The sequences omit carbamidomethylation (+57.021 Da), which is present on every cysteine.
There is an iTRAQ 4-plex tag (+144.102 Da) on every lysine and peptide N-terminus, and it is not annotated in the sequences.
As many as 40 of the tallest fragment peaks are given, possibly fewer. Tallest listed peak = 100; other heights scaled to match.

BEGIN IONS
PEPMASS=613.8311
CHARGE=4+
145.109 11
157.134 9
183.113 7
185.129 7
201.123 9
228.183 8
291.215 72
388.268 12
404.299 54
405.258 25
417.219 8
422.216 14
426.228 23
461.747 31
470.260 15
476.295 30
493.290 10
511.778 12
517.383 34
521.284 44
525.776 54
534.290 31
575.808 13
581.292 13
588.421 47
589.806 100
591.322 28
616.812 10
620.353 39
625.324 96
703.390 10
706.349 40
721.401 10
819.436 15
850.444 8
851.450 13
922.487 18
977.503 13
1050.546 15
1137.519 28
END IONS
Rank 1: LVHNNEAQQAIISALDDANK
Confidence: firm, 99%
Modified residues: only the fixed ones
Calculated monoisotopic mass: 2451.2961 Da
Precursor mass error: -0.3 ppm
Share of listed intensity explained: 62%
Backbone bonds with an ion: 12 of 19
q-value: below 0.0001
Protein match: Outer dynein arm-docking complex subunit 4 (Odad4, Q9D4B2)
Observed mass: 2451.295 Da
Annotated peaks:
  145.109 whole tag
  157.134 internal AI-CO
  183.113 internal IS-H2O
  185.129 internal AI
  201.123 internal IS
  291.215 y1
  405.258 y2
  417.219 b6-H2O++
  426.228 b6++
  461.747 b7++
  476.295 y3
  525.776 b8++
  581.292 b9-NH3++
  589.806 b9++
  591.322 y4
  616.812 b10-NH3++
  625.324 b10++
  706.349 y5
  819.436 y6
  851.450 b6
  922.487 b7
  977.503 y8
  1050.546 b8

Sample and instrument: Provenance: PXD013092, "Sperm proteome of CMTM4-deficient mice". The sample was taken from Mus musculus. Recorded for this sample: material: sperm; itraq mix: Cmtm4 knockout and wild type. The digestion used trypsin. These spectra were measured on Q Exactive.